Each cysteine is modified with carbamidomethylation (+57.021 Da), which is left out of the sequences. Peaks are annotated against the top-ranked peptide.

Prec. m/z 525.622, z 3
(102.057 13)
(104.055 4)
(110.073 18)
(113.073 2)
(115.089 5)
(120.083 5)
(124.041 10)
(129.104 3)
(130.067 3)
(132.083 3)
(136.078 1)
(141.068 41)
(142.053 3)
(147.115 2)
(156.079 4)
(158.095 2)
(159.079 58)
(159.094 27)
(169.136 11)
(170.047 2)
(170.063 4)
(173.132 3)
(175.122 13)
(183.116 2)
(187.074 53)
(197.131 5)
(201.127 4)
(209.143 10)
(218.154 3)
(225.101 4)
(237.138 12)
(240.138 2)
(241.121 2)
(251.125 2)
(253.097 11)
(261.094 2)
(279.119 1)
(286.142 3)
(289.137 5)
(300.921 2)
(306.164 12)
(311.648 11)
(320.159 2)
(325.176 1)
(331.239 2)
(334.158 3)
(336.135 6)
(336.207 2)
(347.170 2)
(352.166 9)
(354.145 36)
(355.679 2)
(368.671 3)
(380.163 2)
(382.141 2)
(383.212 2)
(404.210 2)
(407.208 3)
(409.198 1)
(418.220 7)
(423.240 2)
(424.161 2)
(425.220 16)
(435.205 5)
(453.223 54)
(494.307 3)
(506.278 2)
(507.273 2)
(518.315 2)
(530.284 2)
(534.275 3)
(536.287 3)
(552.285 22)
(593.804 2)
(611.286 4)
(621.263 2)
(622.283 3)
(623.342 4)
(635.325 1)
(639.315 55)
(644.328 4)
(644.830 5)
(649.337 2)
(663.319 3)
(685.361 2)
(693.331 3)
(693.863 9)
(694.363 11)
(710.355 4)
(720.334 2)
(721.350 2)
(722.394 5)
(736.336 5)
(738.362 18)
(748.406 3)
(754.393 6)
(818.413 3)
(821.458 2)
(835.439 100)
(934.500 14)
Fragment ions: immonium E (102.057), immonium M (104.055), immonium H (110.073), y1-H2O (129.104), immonium Y (136.078), y1 (147.115), y2-NH3 (201.127), y2 (218.154), internal-EGV (286.142), y3 (331.239), b3 (336.207), b4 (423.240), internal-MEY (424.161), y4 (494.307), b5-H2O (518.315), y5 (623.342), b7 (722.394), y6 (754.393), b8 (821.458), y7-H2O (835.439), b9-H2O (934.500)
Possible identities:
1. VVHSIEGVMEYIAK (confident, 98%)
Calculated monoisotopic mass: 1573.8174 Da | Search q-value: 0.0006 | Protein: DNA ligase (ligA, A0A1D2LXL3) | Location: 251-264 | Precursor neutral mass: 1573.844 Da

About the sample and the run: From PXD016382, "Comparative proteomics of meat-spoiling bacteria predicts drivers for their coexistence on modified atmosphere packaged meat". Protein cleavage by trypsin. Run on Q Exactive HF-X, fragmented with HCD.